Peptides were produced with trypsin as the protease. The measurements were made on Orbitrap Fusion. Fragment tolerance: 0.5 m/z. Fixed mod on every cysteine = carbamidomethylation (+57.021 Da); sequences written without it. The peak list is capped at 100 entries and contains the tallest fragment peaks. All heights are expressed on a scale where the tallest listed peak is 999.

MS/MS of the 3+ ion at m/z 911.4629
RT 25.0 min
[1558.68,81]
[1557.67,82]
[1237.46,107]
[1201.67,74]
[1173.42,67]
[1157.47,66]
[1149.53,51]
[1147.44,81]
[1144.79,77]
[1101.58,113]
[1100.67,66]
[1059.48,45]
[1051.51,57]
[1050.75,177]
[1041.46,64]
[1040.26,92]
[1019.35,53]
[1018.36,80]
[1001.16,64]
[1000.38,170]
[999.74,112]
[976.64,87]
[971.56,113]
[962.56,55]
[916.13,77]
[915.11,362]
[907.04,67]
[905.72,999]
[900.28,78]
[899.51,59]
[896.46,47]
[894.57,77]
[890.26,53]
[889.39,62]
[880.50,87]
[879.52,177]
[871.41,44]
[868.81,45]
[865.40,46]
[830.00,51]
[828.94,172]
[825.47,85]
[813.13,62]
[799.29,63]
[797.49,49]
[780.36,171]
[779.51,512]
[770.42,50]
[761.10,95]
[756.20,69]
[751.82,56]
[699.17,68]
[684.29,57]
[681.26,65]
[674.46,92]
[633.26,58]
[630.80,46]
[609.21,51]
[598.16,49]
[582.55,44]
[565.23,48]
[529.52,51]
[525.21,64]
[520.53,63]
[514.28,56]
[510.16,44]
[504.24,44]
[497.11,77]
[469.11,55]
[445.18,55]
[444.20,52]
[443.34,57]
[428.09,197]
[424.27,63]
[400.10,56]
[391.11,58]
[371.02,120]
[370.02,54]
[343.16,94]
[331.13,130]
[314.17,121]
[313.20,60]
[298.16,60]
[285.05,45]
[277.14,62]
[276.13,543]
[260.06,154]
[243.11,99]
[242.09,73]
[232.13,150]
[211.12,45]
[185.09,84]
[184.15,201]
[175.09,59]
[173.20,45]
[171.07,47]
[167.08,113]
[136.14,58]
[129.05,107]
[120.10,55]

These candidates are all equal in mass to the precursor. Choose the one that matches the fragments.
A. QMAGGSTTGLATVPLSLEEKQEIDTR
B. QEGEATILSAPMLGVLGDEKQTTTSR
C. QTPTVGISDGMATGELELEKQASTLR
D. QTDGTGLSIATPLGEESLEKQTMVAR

Option A: QMAGGSTTGLATVPLSLEEKQEIDTR. Matched ions (b and y): 28 for A, 6 for B, 6 for C and 4 for D.

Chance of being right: 99%
Ion assignments:
ion	m/z
y1	175.09
y2	276.13
y3	391.11
y4	504.24
y6	761.10
y7	889.39
y8	1018.36
y9	1147.44
y11++	674.46
y13	1557.67
y13++	779.51
y14++	828.94
y15++	879.52
y16++	915.11
y17++	971.56
y20++	1101.58
y21++	1144.79
y23++	1201.67
y24++	1237.46
y24+++	825.47
b2	260.06
b3	331.13
b5	445.18
b2-H2O	242.09
b2-NH3	243.11
b3-H2O	313.20
b3-NH3	314.17
b4-H2O	370.02
b4-NH3	371.02
b5-NH3	428.09
b12-NH3	1059.48
a2	232.13
y18++ or y8-H2O	1000.38
y19++ or b21++	1050.75
parent-H2O+++	905.72
y8 iso1	1019.35
y13 iso1	1558.68